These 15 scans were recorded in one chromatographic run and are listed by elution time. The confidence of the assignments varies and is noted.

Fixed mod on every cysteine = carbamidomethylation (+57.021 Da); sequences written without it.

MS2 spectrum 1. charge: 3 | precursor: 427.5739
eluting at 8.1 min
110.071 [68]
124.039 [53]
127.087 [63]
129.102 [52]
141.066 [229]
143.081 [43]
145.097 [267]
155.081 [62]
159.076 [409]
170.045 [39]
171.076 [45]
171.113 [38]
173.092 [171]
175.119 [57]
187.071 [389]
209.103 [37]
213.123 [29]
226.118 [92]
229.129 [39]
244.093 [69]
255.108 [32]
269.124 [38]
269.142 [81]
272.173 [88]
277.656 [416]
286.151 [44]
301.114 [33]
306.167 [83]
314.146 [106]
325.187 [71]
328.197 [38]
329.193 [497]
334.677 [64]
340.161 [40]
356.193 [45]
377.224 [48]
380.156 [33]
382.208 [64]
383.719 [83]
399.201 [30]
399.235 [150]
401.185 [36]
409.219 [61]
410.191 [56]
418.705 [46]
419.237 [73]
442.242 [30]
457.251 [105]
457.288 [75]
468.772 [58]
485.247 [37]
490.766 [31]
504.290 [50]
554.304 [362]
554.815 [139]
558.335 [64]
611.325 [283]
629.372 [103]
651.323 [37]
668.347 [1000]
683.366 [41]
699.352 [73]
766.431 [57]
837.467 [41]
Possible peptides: no confident match
Precursor neutral mass: 1279.700 Da

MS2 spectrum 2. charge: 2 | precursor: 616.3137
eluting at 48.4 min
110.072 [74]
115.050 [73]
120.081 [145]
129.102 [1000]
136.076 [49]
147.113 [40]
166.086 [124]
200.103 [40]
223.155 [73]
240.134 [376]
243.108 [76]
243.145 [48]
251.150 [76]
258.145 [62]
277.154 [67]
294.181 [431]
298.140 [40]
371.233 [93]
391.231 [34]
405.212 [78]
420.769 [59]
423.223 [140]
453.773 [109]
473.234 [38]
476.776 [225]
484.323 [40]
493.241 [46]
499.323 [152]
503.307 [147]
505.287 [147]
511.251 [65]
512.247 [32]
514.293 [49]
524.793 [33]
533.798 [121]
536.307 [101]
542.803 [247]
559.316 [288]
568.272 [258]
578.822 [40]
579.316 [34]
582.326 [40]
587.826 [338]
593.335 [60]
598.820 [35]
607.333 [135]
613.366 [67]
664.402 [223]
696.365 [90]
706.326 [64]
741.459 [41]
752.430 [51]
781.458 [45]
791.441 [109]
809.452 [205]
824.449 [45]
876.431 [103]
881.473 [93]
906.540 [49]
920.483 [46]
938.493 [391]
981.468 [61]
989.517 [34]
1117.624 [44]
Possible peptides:
1. HLMYTLGPDGK: high
Share of listed intensity explained: 18%
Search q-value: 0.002
Protein: H/ACA ribonucleoprotein complex subunit NOP10 (A0A0F7SYB5)
Precursor neutral mass: 1230.613 Da
Annotated peaks: 147.113: y1 +K, 473.234: y5, 981.468: y9, 251.150: b2 +HL, 129.102: y1-18, 223.155: a2, 110.072: imm(H), 136.076: imm(Y)

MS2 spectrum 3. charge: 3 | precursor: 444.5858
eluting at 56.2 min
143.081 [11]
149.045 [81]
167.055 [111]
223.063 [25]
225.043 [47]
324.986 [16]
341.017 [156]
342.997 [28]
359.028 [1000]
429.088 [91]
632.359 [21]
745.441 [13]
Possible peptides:
1. GGKIGLFGGAGVGK[+114.0429]: low
2. GGK[+114.0429]IGLFGGAGVGK: very low
Precursor neutral mass: 1330.736 Da
Annotated peaks (top candidate): no assignments

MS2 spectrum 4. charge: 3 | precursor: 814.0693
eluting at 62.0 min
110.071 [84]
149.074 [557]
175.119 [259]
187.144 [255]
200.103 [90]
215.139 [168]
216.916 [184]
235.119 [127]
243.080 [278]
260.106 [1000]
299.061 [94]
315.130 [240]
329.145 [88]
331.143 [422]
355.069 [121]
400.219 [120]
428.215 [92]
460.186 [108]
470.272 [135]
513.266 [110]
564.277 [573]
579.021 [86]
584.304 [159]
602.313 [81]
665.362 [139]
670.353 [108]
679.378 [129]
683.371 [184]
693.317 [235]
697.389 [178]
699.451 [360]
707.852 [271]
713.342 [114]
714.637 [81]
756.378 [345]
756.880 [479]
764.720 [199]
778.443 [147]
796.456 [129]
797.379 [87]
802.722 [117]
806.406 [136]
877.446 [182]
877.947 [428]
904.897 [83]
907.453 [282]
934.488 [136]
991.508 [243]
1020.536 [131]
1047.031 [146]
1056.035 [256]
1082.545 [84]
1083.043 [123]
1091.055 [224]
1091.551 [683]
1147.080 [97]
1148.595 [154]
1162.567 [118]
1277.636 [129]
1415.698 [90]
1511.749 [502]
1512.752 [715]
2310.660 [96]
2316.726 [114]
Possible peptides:
1. MQAENIK[+114.0429]PHEQLTLEPYER: very high
Share of listed intensity explained: 52%
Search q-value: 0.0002
Protein: rRNA 2'-O-methyltransferase fibrillarin (A0A0F7SJM5)
Precursor neutral mass: 2439.186 Da
Annotated peaks: 175.119: y1 +R, 564.277: y4 +PYE, 693.317: y5 +E, 806.406: y6 +L, 907.453: y7 +T, 1020.536: y8 +L, 1148.595: y9 +Q, 1277.636: y10 +E, 707.852: y11(2+) +H, 1511.749: y12 +P, 756.378: y12(2+), 877.446: y13(2+) +K[+114.0429], 1091.055: y17(2+), 260.106: b2 +MQ, 331.143: b3 +A, 460.186: b4 +E, 1082.545: y17-17(2+), 243.080: b2-17, 315.130: int. AEN, 329.145: int. QAE, 428.215: int. AENI, 470.272: int. NIK[+114.0429], 110.071: imm(H), 756.880: y12(2+)+i, 1083.043: y17-17(2+)+i, 1512.752: y12+i

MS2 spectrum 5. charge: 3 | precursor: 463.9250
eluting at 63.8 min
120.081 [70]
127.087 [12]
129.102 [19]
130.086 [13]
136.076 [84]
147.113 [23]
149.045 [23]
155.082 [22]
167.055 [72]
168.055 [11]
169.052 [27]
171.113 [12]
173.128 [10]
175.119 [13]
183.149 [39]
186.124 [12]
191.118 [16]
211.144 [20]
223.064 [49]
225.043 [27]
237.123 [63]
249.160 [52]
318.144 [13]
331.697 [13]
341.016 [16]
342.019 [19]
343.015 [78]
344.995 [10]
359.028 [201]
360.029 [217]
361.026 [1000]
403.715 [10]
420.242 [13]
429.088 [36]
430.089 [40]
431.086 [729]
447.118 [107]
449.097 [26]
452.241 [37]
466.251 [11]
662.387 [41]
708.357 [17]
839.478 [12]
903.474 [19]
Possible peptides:
1. IYPLPHM[+15.9949]YIVK: high
Share of listed intensity explained: 8%
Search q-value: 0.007
Protein: Succinate dehydrogenase [ubiquinone] iron-sulfur subunit, mitochondrial (A0A0F7SFL9)
Precursor neutral mass: 1388.753 Da
Annotated peaks: 147.113: y1 +K, 403.715: y6(2+), 903.474: y7 +P, 452.241: y7(2+), 129.102: y1-18, 130.086: y1-17, 839.478: y7-64, 420.242: y7-64(2+), 249.160: a2, 136.076: imm(Y)

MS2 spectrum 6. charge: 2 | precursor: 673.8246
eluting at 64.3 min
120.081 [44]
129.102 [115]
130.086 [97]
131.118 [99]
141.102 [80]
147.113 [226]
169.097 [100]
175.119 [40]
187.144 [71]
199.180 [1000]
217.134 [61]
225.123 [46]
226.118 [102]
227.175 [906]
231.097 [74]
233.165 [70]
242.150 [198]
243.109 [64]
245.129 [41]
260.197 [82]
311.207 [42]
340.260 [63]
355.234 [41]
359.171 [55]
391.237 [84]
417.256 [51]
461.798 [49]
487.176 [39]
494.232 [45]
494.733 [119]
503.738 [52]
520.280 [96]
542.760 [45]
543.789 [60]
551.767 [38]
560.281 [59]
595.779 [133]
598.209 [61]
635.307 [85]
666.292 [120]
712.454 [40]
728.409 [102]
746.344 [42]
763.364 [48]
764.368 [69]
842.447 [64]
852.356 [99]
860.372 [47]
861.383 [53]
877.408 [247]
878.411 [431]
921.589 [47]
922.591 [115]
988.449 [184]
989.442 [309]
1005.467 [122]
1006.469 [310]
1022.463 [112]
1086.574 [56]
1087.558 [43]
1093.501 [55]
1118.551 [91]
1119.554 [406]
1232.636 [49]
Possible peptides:
1. GVPAGLGEPCFDK: high
Share of listed intensity explained: 13%
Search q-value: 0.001
Protein: Chorismate synthase (A0A0F7SF34)
Precursor neutral mass: 1345.635 Da
Annotated peaks: 147.113: y1 +K, 666.292: y5, 852.356: y7 +GE, 1022.463: y9 +GL, 1093.501: y10 +A, 595.779: y11(2+) +P, 130.086: y1-17, 129.102: a2, 120.081: imm(F)

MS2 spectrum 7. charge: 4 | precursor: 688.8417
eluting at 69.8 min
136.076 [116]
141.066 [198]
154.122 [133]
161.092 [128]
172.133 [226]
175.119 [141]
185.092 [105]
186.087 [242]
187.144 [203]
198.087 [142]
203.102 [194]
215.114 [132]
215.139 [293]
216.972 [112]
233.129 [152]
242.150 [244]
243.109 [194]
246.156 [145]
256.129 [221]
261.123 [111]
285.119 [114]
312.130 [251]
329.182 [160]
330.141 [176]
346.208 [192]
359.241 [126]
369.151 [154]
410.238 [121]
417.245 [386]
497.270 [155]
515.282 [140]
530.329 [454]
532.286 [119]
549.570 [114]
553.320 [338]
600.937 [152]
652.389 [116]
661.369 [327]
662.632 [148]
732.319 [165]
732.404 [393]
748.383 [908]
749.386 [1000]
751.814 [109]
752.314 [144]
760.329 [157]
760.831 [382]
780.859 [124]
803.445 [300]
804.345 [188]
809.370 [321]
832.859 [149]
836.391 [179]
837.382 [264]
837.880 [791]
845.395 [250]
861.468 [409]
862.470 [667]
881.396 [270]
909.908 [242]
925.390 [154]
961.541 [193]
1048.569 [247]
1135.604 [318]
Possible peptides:
1. ITGGMQVK[+114.0429]ADRDESSPYAAMLAAQK: high
Share of listed intensity explained: 22%
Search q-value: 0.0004
Protein: 40s ribosomal protein s14 (A0A0F7SJD1)
Precursor neutral mass: 2751.338 Da
Annotated peaks: 346.208: y3 +AQK, 417.245: y4 +A, 530.329: y5 +L, 661.369: y6 +M, 732.404: y7 +A, 803.445: y8 +A, 532.286: y10(2+) +PY, 215.139: b2 +IT, 329.182: b4 +GG, 845.395: b15(2+), 836.391: b15-18(2+), 187.144: a2, 136.076: imm(Y)
Probably mixed in: GALSSVLPSVSSGSK (2+, m/z 688.38): 242.150: b3, 515.282: b6, 748.383: y8, 861.468: y9

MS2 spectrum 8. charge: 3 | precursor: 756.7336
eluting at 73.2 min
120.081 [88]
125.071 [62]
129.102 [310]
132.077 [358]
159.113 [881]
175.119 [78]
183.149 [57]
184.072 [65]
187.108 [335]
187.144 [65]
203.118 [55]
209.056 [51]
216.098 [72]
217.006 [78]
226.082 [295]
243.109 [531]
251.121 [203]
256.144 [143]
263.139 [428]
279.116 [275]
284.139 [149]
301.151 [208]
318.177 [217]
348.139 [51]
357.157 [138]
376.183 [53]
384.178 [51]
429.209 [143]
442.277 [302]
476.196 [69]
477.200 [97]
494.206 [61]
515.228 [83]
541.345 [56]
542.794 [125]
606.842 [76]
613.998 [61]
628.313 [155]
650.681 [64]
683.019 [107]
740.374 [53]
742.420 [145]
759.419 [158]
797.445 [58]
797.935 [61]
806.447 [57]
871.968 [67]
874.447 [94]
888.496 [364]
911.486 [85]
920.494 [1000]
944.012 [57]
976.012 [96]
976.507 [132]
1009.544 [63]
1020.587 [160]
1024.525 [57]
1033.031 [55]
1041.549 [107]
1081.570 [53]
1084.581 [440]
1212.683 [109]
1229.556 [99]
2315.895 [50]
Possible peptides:
1. SVNQPMQTGIKPIDAM[+15.9949]VPIGR: very high
Share of listed intensity explained: 62%
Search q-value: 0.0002
Protein: ATP synthase subunit alpha (A0A0F7SX45)
Precursor neutral mass: 2267.179 Da
Annotated peaks: 175.119: y1 +R, 442.277: y4 +PIG, 541.345: y5 +V, 759.419: y7 +AM[+15.9949], 874.447: y8 +D, 1084.581: y10 +PI, 542.794: y10(2+), 1212.683: y11 +K, 606.842: y11(2+), 742.420: y14(2+) +TGI, 806.447: y15(2+) +Q, 871.968: y16(2+) +M, 920.494: y17(2+) +P, 1041.549: y19(2+) +NQ, 187.108: b2 +SV, 301.151: b3 +N, 429.209: b4 +Q, 1020.587: y10-64, 797.445: y15-18(2+), 797.935: y15-17(2+), 888.496: y17-64(2+), 911.486: y17-18(2+), 976.012: y18-17(2+), 1009.544: y19-64(2+), 1033.031: y19-17(2+), 159.113: a2, 243.109: int. NQ, 357.157: int. QPM, 515.228: int. PMQTG, 628.313: int. PMQTGI, 976.507: y18-17(2+)+i

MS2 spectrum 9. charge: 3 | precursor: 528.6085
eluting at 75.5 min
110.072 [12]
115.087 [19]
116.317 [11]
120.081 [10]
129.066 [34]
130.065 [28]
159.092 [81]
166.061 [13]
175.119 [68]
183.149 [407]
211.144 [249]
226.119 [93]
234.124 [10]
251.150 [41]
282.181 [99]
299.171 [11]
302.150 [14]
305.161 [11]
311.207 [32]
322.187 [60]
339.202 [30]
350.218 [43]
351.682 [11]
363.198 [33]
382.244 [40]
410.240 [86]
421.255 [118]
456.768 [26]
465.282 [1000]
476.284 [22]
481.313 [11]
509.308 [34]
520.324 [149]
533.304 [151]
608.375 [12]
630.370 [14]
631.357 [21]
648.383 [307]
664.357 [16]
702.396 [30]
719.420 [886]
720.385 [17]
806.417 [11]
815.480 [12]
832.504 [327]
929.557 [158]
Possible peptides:
1. IHVWQNSWGLSTR: high
Share of listed intensity explained: 10%
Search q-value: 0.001
Protein: proline--tRNA ligase (A0A0F7SWX8)
Precursor neutral mass: 1582.804 Da
Annotated peaks: 175.119: y1 +R, 363.198: y3 +ST, 476.284: y4 +L, 533.304: y5 +G, 806.417: y7 +SW, 251.150: b2 +IH, 350.218: b3 +V, 664.357: b5 +WQ, 351.682: y6-17(2+), 110.072: imm(H), 159.092: imm(W)
Probably mixed in: GAPLAQVVFR (2+, m/z 529.31): 129.066: b2, 226.119: b3, 322.187: y2, 339.202: b4, 410.240: b5, 421.255: y3, 520.324: y4, 648.383: y5, 719.420: y6, 832.504: y7, 929.557: y8

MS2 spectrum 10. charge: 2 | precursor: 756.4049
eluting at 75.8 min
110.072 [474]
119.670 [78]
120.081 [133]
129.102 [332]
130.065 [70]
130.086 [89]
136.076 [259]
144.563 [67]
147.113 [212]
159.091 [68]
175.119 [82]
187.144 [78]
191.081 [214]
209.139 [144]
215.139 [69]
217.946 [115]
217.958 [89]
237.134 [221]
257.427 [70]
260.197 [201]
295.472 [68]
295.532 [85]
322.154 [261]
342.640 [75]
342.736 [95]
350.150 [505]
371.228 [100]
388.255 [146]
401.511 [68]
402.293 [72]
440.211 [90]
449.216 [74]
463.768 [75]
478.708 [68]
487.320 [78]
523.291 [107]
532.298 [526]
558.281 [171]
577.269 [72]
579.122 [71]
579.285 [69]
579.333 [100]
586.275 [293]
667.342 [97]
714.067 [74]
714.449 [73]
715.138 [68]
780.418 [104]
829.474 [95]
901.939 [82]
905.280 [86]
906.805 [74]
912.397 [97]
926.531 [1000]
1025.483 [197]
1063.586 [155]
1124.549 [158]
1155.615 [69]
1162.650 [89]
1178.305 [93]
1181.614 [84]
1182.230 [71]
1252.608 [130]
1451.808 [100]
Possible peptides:
1. YWVHPDNIVQLK: very high
Share of listed intensity explained: 70%
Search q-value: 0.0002
Protein: Vacuolar transporter chaperone complex subunit 4 (A0A0F7SEC0)
Precursor neutral mass: 1510.795 Da
Annotated peaks: 147.113: y1 +K, 260.197: y2 +L, 388.255: y3 +Q, 487.320: y4 +V, 714.449: y6 +NI, 829.474: y7 +D, 926.531: y8 +P, 463.768: y8(2+), 1063.586: y9 +H, 532.298: y9(2+), 1162.650: y10 +V, 350.150: b2 +YW, 449.216: b3 +V, 586.275: b4 +H, 912.397: b7 +PDN, 1025.483: b8 +I, 1124.549: b9 +V, 1252.608: b10 +Q, 129.102: y1-18, 130.086: y1-17, 371.228: y3-17, 523.291: y9-18(2+), 322.154: a2, 558.281: a4, 209.139: int. VH-28, 237.134: int. VH, 440.211: int. PDNI, 667.342: int. PDNIVQ, 110.072: imm(H), 136.076: imm(Y), 159.091: imm(W)

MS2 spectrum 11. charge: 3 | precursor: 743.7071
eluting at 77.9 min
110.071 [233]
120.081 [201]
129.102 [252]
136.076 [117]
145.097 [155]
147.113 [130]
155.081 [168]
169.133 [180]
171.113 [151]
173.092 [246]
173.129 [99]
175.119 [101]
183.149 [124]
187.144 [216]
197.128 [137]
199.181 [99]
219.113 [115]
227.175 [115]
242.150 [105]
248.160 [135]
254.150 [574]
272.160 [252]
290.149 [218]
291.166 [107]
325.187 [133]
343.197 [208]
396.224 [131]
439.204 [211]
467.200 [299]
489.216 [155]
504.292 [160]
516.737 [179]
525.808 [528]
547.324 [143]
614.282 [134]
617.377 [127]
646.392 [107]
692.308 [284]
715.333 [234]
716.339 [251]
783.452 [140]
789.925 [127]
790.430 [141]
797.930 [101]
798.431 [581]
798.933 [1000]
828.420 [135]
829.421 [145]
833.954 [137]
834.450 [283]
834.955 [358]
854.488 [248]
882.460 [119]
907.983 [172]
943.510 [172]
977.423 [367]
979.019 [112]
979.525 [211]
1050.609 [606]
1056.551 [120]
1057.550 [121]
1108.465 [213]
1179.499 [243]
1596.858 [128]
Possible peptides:
1. ANSGHPGAPMGMAPVAHVLWTK: very high
Share of listed intensity explained: 34%
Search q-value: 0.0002
Protein: Transketolase (A0A0F7SRS6)
Precursor neutral mass: 2228.099 Da
Annotated peaks: 147.113: y1 +K, 248.160: y2 +T, 547.324: y4 +LW, 646.392: y5 +V, 783.452: y6 +H, 854.488: y7 +A, 1050.609: y9 +PV, 525.808: y9(2+), 467.200: b5, 692.308: b8 +PGA, 977.423: b11 +PMG, 489.216: b11(2+), 1108.465: b12 +M, 1179.499: b13 +A, 129.102: y1-18, 439.204: a5, 504.292: int. PVAHV, 617.377: int. PVAHVL, 110.071: imm(H)

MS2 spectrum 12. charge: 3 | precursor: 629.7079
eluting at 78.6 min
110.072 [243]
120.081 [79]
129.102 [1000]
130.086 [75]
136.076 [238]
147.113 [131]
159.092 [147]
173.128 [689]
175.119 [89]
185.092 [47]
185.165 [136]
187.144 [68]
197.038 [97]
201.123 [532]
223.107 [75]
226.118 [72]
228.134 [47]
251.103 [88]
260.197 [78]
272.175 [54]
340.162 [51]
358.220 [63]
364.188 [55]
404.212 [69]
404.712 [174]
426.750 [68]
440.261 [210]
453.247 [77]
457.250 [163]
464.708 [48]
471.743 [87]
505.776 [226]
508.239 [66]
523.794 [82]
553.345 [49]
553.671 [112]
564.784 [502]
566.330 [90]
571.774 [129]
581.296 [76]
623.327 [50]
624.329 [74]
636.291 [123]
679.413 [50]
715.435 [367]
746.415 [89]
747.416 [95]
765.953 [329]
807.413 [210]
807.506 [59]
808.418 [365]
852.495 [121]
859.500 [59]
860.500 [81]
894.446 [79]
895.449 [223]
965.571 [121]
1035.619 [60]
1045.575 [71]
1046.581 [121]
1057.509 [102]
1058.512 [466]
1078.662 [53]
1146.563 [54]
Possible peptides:
1. DIKPQNLLIHPTTGVLK: high
Share of listed intensity explained: 37%
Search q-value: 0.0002
Protein: Pkinase-domain-containing protein (A0A0F7SEJ6)
Precursor neutral mass: 1886.102 Da
Annotated peaks: 147.113: y1 +K, 260.197: y2 +L, 715.435: y7, 358.220: y7(2+), 852.495: y8 +H, 426.750: y8(2+), 965.571: y9 +I, 1078.662: y10 +L, 765.953: y14(2+), 553.671: y15(3+) +K, 1035.619: b9, 129.102: y1-18, 130.086: y1-17, 201.123: a2, 340.162: int. PQN, 453.247: int. PQNL, 566.330: int. PQNLL, 679.413: int. PQNLLI, 110.072: imm(H)
Probably mixed in: TVYSPSPFGFR (2+, m/z 629.32): 175.119: y1, 364.188: b3, 623.327: y5, 807.413: y7, 894.446: y8, 1057.509: y9

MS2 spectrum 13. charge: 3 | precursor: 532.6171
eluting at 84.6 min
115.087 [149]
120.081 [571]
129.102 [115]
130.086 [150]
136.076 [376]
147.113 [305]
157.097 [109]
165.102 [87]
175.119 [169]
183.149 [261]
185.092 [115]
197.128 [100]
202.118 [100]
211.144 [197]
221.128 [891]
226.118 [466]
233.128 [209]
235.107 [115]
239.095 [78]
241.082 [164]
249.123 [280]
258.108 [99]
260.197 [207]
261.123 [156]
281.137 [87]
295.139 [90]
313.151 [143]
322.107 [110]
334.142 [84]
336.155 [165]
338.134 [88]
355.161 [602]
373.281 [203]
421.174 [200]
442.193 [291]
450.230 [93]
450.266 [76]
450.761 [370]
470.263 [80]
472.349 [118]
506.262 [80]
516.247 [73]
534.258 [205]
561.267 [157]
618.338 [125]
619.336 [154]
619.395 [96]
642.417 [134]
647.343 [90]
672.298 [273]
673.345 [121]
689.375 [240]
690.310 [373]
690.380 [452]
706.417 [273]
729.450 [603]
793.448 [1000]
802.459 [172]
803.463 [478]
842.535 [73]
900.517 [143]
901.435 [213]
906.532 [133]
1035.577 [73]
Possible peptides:
1. TFSPQEISSM[+15.9949]VLIK: very high
Share of listed intensity explained: 54%
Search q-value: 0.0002
Protein: non-chaperonin molecular chaperone ATPase (A0A0F7ST05)
Precursor neutral mass: 1594.829 Da
Annotated peaks: 147.113: y1 +K, 260.197: y2 +I, 373.281: y3 +L, 472.349: y4 +V, 706.417: y6 +SM[+15.9949], 793.448: y7 +S, 906.532: y8 +I, 1035.577: y9 +E, 249.123: b2 +TF, 336.155: b3 +S, 561.267: b5 +PQ, 690.310: b6 +E, 129.102: y1-18, 130.086: y1-17, 642.417: y6-64, 729.450: y7-64, 842.535: y8-64, 672.298: b6-18, 221.128: a2, 295.139: int. SPQ-18, 313.151: int. SPQ, 322.107: int. SSM[+15.9949], 334.142: int. SM[+15.9949]V, 355.161: int. PQE, 421.174: int. SSM[+15.9949]V, 442.193: int. SPQE, 120.081: imm(F)

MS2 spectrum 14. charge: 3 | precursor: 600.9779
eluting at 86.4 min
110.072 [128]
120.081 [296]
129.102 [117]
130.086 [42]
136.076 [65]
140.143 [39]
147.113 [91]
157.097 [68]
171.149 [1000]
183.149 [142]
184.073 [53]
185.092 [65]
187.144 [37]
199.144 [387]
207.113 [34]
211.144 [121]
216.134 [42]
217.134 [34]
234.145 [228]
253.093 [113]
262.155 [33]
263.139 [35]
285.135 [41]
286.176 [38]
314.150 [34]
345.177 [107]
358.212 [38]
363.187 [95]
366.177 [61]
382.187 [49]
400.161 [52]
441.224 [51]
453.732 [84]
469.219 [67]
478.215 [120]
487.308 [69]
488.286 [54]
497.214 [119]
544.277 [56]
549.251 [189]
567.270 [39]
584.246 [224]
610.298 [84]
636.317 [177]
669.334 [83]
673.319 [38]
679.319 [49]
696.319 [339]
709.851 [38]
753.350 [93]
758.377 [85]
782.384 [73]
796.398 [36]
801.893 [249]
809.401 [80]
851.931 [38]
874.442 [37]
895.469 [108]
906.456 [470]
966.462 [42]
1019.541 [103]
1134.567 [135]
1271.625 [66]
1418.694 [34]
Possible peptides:
1. VVSPFHDIPLFADESK: very high
Share of listed intensity explained: 84%
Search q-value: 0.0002
Protein: Inorganic pyrophosphatase (A0A0F7SJ82)
Precursor neutral mass: 1799.912 Da
Annotated peaks: 147.113: y1 +K, 234.145: y2 +S, 363.187: y3 +E, 478.215: y4 +D, 549.251: y5 +A, 696.319: y6 +F, 809.401: y7 +L, 906.456: y8 +P, 453.732: y8(2+), 1019.541: y9 +I, 1134.567: y10 +D, 1271.625: y11 +H, 636.317: y11(2+), 1418.694: y12 +F, 709.851: y12(2+), 758.377: y13(2+) +P, 801.893: y14(2+) +S, 199.144: b2 +VV, 286.176: b3 +S, 782.384: b7, 895.469: b8 +I, 129.102: y1-18, 130.086: y1-17, 216.134: y2-18, 345.177: y3-18, 171.149: a2, 157.097: int. SP-28, 183.149: int. IP-28, 185.092: int. SP, 211.144: int. IP, 253.093: int. HD, 285.135: int. FH, 358.212: int. PLF, 366.177: int. HDI, 382.187: int. PFH, 400.161: int. FHD, 469.219: int. SPFH, 497.214: int. PFHD, 544.277: int. PLFAD, 610.298: int. PFHDI, 673.319: int. PLFADE, 110.072: imm(H), 120.081: imm(F)

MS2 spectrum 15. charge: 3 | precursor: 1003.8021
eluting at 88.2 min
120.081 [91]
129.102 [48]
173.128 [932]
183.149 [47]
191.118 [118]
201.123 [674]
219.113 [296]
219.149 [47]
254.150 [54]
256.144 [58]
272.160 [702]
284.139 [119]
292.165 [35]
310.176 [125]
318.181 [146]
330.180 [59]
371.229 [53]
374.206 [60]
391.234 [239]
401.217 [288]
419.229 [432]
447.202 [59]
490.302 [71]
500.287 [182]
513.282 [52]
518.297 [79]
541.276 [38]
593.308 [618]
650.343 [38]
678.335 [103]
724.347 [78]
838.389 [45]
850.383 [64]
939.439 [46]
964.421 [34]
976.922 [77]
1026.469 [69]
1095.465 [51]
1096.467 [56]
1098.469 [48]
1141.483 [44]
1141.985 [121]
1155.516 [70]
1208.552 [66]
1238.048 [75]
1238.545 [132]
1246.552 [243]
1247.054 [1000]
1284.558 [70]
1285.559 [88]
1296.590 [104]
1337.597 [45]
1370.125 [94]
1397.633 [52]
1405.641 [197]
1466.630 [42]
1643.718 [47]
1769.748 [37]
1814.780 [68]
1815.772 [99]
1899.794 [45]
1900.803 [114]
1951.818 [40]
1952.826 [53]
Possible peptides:
1. TVAFVPISGWHGDNMIEESTNMPWYK: very high
Share of listed intensity explained: 72%
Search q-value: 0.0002
Precursor neutral mass: 3008.384 Da
Annotated peaks: 310.176: y2 +YK, 593.308: y4 +PW, 724.347: y5 +M, 838.389: y6 +N, 939.439: y7 +T, 1026.469: y8 +S, 1155.516: y9 +E, 1284.558: y10 +E, 1397.633: y11 +I, 1814.780: y15, 1951.818: y16 +H, 1141.483: y19(2+) +SGW, 1246.552: y21(2+) +PI, 201.123: b2 +TV, 272.160: b3 +A, 419.229: b4 +F, 518.297: b5 +V, 129.102: y1-18, 292.165: y2-18, 1238.048: y21-17(2+), 254.150: b3-18, 401.217: b4-18, 500.287: b5-18, 173.128: a2, 391.234: a4, 490.302: a5, 191.118: int. AF-28, 219.113: int. AF, 256.144: int. PW-28, 284.139: int. PW, 318.181: int. VAF, 447.202: int. PWY, 541.276: int. PISGW, 678.335: int. PISGWH, 120.081: imm(F), 1238.545: y21-17(2+)+i, 1285.559: y10+i, 1815.772: y15+i, 1952.826: y16+i

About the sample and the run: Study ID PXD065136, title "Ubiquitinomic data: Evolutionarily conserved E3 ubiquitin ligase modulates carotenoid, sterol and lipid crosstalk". Species of origin: Phaffia rhodozyma. Proteins were extracted from 12 h cultures in urea buffer, alkylated with iodoacetamide, digested with trypsin and desalted on C18. K-ε-GG peptides were enriched by antibody. Analysis used nanoLC C18 on a Q Exactive HF-X in positive mode, DDA top20 with HCD. Recorded for this sample: strain: CBS 6938; genotype: wild type; material: cells; time: 12 h culture; extract: K-ε-GG ubiquitin remnant peptide enrichment. Proteins were proteolysed with trypsin. Acquisition: HCD on Q Exactive HF-X.